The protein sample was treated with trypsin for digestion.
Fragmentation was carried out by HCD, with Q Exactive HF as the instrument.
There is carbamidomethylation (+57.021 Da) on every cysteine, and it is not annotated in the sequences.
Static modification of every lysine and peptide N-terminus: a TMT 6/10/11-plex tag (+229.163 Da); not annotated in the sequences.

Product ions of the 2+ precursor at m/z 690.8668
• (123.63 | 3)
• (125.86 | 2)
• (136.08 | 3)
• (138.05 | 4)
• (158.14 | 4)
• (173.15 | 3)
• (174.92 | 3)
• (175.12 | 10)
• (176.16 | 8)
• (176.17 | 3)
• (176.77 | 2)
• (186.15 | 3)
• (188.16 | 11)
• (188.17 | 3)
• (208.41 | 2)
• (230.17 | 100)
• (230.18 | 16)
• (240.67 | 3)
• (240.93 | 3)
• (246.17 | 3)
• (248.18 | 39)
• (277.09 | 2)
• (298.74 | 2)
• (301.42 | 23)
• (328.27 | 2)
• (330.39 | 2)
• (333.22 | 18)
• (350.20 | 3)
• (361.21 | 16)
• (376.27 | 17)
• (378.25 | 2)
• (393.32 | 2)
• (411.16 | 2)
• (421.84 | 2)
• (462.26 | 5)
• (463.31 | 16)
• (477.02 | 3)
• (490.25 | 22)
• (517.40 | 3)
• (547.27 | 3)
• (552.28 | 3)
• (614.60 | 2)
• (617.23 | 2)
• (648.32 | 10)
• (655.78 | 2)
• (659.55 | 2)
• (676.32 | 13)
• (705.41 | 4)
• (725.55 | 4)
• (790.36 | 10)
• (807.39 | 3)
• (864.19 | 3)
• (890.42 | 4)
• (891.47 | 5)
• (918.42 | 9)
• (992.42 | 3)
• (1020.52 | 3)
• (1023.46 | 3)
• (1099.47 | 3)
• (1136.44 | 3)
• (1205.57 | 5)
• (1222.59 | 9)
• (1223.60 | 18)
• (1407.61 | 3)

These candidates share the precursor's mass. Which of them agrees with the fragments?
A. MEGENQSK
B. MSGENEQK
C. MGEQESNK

MEGENQSK, candidate A. Ion types: b and y; matched: 11 for A, 3 for B and 4 for C.

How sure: 99%
Identified fragments: 376.27 [y1]; 463.31 [y2]; 705.41 [y4]; 891.47 [y6]; 1020.52 [y7]; 361.21 [b1]; 490.25 [b2]; 547.27 [b3]; 676.32 [b4]; 790.36 [b5]; 918.42 [b6]; 333.22 [a1]; 462.26 [a2]; 648.32 [a4]; 890.42 [a6]; 230.17 [intact tag]